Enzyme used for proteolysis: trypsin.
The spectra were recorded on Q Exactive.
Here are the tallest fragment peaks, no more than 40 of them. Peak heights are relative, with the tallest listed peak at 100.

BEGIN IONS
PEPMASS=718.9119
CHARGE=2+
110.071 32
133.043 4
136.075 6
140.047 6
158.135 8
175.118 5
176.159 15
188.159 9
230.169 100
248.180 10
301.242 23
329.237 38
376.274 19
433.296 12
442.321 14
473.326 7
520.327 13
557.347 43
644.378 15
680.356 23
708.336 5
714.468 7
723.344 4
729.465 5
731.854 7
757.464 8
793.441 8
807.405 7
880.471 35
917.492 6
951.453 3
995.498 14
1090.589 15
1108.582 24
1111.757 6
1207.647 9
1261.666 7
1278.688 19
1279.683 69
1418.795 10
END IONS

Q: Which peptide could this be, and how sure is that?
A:
- [+229.1629]-VLDSIC[+57.0215]SGK[+229.1629], probability 99%

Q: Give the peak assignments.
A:
* 133.04 = imm C(cam)
* 230.17 = intact tag
* 301.24 = a1
* 329.24 = b1
* 376.27 = y1
* 433.30 = y2
* 442.32 = b2
* 520.33 = y3
* 557.35 = b3
* 644.38 = b4
* 680.36 = y4
* 729.47 = a5
* 757.46 = b5
* 793.44 = y5
* 880.47 = y6
* 917.49 = b6
* 995.50 = y7
* 1108.58 = y8

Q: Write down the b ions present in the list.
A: b1, b2, b3, b4, b5 and b6.

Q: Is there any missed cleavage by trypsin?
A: Zero.